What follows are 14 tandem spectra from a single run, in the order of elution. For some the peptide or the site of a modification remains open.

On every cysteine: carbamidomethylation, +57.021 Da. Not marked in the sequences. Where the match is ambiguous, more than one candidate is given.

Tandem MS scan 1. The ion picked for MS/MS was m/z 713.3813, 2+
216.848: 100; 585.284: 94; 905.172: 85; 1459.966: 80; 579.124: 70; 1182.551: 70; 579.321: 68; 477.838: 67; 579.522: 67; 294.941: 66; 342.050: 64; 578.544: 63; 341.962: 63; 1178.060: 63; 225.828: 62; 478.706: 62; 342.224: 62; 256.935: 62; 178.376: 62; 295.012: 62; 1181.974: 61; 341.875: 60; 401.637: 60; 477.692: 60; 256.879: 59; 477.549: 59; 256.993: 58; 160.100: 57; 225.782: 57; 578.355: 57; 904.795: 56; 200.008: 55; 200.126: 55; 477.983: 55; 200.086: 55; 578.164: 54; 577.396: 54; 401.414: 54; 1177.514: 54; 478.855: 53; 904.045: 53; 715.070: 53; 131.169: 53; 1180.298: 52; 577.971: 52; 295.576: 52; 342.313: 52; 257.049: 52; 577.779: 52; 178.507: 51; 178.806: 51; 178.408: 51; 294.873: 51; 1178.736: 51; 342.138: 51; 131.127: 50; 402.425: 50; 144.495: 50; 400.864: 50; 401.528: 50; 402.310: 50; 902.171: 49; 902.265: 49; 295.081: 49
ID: unassigned

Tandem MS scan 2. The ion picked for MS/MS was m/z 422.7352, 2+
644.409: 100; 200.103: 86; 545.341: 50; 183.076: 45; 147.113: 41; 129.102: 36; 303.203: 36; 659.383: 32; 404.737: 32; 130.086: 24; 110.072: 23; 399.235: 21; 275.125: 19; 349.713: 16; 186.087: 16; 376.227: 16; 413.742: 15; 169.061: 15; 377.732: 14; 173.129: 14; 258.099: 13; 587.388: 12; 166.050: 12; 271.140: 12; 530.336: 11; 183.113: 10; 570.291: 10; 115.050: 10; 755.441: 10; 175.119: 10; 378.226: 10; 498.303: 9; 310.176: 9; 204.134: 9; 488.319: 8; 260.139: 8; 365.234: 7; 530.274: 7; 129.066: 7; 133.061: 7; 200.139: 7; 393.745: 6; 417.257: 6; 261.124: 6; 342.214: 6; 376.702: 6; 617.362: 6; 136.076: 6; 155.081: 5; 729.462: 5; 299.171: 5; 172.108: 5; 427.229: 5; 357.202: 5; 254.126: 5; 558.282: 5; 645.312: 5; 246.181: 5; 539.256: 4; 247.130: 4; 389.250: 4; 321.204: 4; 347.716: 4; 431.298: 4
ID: NANKLER
Estimated probability: 35%
Matched peaks: 169.061 = b2-NH3 | 175.119 = y1 | 186.087 = b2 | 357.202 = y6-NH3++ | 399.235 = y3-H2O | 545.341 = y4 | 659.383 = y5

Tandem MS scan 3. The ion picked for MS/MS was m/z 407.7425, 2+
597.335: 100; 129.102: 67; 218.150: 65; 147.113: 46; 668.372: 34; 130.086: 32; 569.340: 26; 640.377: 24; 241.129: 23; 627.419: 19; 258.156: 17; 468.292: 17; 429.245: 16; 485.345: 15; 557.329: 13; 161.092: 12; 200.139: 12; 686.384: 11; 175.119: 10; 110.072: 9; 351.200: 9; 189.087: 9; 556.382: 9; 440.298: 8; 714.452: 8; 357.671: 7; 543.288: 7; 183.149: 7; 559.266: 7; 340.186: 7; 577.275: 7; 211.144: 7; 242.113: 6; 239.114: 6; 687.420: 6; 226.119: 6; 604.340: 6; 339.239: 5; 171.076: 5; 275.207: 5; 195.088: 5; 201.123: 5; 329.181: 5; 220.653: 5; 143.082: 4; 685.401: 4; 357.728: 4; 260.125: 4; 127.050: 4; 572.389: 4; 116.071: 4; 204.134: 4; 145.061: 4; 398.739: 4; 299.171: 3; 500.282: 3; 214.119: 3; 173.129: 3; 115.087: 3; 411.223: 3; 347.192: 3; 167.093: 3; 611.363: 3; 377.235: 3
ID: TRPIEAK
Estimated probability: 55%
Matched peaks: 129.102 = y1-H2O | 130.086 = y1-NH3 | 147.113 = y1 | 183.149 = internal PI-CO | 200.139 = y2-H2O | 201.123 = y2-NH3 | 211.144 = internal PI | 218.150 = y2 | 241.129 = b2-NH3 | 258.156 = b2 | 299.171 = b5++ | 329.181 = y3-H2O | 340.186 = internal PIE | 347.192 = y3 | 398.739 = prec-H2O++ | 411.223 = internal PIEA | 440.298 = a4 | 468.292 = b4 | 557.329 = y5 | 569.340 = a5 | 597.335 = b5 | 640.377 = a6 | 668.372 = b6

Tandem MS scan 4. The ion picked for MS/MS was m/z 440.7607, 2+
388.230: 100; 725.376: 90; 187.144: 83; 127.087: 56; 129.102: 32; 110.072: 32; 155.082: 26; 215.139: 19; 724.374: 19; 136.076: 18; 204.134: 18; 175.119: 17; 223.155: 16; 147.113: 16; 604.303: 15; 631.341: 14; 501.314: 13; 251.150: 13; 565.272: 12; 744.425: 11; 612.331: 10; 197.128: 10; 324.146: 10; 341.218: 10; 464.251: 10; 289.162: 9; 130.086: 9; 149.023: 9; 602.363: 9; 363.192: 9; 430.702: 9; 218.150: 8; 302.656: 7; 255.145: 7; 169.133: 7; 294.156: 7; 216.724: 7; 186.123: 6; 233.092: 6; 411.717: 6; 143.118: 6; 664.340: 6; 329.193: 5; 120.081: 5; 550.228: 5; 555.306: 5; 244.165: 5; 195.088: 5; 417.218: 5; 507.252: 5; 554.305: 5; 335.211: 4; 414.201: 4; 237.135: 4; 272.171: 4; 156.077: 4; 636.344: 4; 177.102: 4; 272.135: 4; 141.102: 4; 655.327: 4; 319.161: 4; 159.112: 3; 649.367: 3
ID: none found

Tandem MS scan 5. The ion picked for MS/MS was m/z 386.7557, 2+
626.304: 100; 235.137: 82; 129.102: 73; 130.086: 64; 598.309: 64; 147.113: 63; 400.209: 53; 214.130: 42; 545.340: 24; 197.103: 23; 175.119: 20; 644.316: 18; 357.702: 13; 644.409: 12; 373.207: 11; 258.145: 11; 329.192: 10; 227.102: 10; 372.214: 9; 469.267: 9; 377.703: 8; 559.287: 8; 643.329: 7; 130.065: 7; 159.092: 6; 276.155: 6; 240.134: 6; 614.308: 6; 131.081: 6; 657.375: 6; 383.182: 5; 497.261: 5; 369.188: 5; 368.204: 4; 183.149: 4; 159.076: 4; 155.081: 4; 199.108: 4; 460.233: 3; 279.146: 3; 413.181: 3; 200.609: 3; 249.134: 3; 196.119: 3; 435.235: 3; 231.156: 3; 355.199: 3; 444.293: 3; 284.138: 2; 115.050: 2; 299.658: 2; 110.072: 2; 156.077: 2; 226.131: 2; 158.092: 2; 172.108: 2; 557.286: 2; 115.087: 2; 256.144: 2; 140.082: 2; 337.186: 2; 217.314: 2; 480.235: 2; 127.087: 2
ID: KVTGVLR
Estimated probability: 75%
Matched peaks: 158.092 = y1-NH3 | 175.119 = y1 | 444.293 = y4 | 545.340 = y5 | 644.409 = y6

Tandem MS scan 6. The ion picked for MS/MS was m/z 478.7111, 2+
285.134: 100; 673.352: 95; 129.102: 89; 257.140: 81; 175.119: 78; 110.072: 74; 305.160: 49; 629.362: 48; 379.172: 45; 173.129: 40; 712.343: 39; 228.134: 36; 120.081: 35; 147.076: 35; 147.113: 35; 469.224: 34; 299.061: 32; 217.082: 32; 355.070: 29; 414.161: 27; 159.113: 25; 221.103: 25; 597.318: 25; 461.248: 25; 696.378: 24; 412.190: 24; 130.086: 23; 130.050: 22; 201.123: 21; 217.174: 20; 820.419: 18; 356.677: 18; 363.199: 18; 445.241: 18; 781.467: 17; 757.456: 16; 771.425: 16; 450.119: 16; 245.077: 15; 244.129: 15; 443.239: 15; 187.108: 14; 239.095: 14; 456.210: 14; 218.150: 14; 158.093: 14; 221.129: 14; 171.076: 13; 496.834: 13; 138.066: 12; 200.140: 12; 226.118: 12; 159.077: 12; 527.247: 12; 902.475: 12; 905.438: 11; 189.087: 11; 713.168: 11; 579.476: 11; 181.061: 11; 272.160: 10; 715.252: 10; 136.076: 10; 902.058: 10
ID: DEDKYMR
Estimated probability: 50%
Matched peaks: 136.076 = imm Y | 158.093 = y1-NH3 | 175.119 = y1 | 217.082 = a2 | 245.077 = b2 | 356.677 = y5++ | 412.190 = y6-H2O++ | 469.224 = y3 | 597.318 = y4 | 712.343 = y5

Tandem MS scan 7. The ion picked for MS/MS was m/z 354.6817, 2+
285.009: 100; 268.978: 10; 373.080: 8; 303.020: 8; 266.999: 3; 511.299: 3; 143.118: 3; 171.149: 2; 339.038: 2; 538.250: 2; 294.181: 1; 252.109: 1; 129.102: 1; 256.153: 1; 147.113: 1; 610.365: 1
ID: unidentified

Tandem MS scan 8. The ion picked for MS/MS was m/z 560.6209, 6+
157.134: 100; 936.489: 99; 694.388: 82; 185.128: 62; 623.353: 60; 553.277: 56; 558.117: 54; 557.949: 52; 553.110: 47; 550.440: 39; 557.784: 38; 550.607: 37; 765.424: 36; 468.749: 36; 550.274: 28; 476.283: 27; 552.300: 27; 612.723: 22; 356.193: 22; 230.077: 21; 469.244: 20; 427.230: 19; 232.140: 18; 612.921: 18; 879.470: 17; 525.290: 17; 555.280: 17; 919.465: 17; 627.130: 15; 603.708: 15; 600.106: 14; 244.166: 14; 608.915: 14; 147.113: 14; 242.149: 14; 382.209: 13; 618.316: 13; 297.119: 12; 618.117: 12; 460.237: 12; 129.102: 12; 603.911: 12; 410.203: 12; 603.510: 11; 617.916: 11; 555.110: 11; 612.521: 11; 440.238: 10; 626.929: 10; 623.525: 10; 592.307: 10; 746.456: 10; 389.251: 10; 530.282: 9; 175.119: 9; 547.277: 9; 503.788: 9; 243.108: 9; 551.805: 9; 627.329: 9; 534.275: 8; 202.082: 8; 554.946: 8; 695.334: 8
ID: no confident match

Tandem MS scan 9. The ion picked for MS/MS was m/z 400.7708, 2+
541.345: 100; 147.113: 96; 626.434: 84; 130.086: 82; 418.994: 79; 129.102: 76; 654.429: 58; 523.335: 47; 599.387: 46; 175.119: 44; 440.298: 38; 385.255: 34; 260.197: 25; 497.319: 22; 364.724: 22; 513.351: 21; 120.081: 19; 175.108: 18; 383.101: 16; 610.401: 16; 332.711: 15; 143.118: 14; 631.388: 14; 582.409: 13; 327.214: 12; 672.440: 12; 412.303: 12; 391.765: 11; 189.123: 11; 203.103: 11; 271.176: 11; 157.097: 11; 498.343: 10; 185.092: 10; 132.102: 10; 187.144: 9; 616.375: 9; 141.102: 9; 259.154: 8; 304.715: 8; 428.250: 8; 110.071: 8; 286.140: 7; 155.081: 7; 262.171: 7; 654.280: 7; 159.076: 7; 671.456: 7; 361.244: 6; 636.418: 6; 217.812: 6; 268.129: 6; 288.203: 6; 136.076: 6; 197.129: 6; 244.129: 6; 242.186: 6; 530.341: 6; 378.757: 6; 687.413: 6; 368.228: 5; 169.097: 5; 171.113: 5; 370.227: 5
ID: RGILTLK
Estimated probability: 60%
Matched peaks: 129.102 = y1-H2O | 130.086 = y1-NH3 | 143.118 = internal GI-CO | 147.113 = y1 | 171.113 = internal GI | 242.186 = y2-H2O | 260.197 = y2 | 262.171 = b5-H2O++ | 271.176 = b5++ | 327.214 = b3 | 361.244 = y3 | 391.765 = prec-H2O++ | 412.303 = a4 | 440.298 = b4 | 513.351 = a5 | 523.335 = b5-H2O | 541.345 = b5 | 626.434 = a6 | 636.418 = b6-H2O | 654.429 = b6

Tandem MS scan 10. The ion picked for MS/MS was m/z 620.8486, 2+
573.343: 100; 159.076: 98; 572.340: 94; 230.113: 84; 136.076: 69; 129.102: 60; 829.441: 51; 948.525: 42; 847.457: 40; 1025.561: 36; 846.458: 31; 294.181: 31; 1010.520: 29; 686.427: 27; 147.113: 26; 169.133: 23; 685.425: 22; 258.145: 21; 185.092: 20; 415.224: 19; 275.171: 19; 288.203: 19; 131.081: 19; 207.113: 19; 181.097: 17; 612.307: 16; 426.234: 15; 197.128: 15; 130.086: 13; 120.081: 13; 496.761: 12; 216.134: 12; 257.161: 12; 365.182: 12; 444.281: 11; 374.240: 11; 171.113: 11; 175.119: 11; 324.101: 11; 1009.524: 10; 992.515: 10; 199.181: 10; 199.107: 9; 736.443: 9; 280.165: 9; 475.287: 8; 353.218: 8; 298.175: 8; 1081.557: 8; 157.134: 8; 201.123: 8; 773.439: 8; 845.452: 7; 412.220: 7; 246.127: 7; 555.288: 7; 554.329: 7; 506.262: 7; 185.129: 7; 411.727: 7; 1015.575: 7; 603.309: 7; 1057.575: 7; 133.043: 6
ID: SKPVPTLDDLR
Estimated probability: 55%
Matched peaks: 175.119 = y1 | 199.107 = b2-NH3 | 216.134 = b2 | 288.203 = y2 | 353.218 = b7-H2O++ | 415.224 = y7++ | 829.441 = y7 | 1025.561 = y9
Further peaks fit a co-eluting peptide: TGAYCIPTVQK, 2+, precursor 619.32. Ions: 147.113 = y1 | 159.076 = b2 | 230.113 = b3 | 275.171 = y2 | 374.240 = y3 | 475.287 = y4 | 572.340 = y5 | 685.425 = y6 | 845.452 = y7

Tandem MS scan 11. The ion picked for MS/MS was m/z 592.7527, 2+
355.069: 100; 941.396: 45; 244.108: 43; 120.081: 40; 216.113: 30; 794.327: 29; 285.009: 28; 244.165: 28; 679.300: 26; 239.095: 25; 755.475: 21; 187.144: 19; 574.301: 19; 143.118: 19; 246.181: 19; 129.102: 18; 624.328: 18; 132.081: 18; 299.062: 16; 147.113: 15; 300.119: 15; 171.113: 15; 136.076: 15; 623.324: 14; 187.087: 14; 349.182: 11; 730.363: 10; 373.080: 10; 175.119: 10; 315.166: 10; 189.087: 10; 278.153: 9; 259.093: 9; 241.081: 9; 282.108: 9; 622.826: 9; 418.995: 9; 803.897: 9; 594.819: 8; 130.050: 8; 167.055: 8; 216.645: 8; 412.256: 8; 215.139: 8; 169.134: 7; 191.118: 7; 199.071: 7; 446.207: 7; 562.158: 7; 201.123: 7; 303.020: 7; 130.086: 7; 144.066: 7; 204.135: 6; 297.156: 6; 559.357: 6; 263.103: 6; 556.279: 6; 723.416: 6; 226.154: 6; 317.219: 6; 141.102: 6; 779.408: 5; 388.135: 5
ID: GWFDSQDSSR
Estimated probability: 85%
Explained intensity: 25%; Backbone bonds with an ion: 5 of 9; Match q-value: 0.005; From protein: Replication protein A subunit (A0A0F7ST61)
Matched peaks: 120.081 = imm F | 175.119 = y1 | 216.113 = a2 | 244.108 = b2 | 349.182 = y3 | 679.300 = y6 | 794.327 = y7 | 941.396 = y8

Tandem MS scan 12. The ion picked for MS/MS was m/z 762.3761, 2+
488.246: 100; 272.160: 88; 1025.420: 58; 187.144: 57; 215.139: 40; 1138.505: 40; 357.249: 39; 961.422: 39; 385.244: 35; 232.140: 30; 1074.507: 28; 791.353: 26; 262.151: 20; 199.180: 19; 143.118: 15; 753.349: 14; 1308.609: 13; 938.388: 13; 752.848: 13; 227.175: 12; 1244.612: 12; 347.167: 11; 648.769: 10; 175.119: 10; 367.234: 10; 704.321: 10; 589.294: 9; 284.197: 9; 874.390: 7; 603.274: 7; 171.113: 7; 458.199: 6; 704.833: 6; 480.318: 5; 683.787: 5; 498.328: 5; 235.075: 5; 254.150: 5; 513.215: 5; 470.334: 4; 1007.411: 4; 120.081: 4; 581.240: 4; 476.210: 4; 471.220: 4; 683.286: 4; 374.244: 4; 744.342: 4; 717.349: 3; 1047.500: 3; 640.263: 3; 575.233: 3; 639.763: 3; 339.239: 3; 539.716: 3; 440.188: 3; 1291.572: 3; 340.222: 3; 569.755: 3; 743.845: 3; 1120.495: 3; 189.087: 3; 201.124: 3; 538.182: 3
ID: unknown

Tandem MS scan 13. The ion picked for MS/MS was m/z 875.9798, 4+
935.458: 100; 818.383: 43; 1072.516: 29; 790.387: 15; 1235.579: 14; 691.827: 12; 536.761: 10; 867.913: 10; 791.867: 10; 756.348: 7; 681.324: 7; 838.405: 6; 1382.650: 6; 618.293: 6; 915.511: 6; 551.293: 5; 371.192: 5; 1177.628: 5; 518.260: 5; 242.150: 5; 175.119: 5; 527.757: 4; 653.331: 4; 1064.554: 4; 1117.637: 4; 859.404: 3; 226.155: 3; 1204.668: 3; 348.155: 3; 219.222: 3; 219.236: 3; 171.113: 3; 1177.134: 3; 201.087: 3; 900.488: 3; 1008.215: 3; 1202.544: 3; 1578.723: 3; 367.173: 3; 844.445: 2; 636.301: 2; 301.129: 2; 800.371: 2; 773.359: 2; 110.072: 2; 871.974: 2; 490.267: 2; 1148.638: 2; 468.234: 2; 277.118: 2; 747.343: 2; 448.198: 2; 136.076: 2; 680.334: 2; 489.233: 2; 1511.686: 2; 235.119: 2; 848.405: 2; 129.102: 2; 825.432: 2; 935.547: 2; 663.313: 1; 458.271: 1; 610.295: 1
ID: ATGHIVQVGTAIPKPETIPHSSGGHIPTLSSSPVK
Estimated probability: 60%
Matched peaks: 110.072 = imm H | 129.102 = y1-H2O | 367.173 = b4 | 844.445 = y17++ | 915.511 = y9 | 1064.554 = y21++ | 1148.638 = b12 | 1177.134 = y23++ | 1177.628 = y23++ iso1 | 1204.668 = y12-H2O

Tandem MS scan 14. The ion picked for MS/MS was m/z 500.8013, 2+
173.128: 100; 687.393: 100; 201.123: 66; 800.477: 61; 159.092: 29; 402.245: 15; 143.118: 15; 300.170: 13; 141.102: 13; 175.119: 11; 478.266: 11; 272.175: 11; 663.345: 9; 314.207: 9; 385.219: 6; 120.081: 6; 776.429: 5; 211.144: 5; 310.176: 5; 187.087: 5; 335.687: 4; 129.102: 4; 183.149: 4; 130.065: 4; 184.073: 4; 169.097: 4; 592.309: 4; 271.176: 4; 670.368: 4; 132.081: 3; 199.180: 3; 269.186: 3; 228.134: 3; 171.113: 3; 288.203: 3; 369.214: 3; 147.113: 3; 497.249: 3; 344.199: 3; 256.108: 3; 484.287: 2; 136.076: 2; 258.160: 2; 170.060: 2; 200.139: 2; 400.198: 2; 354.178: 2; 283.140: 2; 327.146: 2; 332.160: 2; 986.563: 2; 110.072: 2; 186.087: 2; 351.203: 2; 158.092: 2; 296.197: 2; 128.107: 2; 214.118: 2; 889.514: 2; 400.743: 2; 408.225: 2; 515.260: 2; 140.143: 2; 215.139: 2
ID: SLLWVNLR
Estimated probability: 75%
Matched peaks: 158.092 = y1-NH3 | 159.092 = imm W | 173.128 = a2 | 175.119 = y1 | 200.139 = internal NL-CO | 201.123 = b2 | 214.118 = internal VN | 228.134 = internal NL | 271.176 = y2-NH3 | 272.175 = internal LW-CO | 288.203 = y2 | 296.197 = b3-H2O | 300.170 = internal LW | 314.207 = b3 | 335.687 = y5-NH3++ | 344.199 = y5++ | 385.219 = y3-NH3 | 400.198 = internal WVN | 400.743 = y6++ | 402.245 = y3 | 484.287 = y4-NH3 | 670.368 = y5-NH3 | 687.393 = y5 | 800.477 = y6

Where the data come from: Species sampled: Phaffia rhodozyma. Conditions of this sample: strain: CBS 6938; genotype: wild type; material: cells; time: 12 h culture; extract: K-ε-GG ubiquitin remnant peptide enrichment. Proteins were digested with trypsin. How were the spectra acquired? On Q Exactive HF-X, using HCD.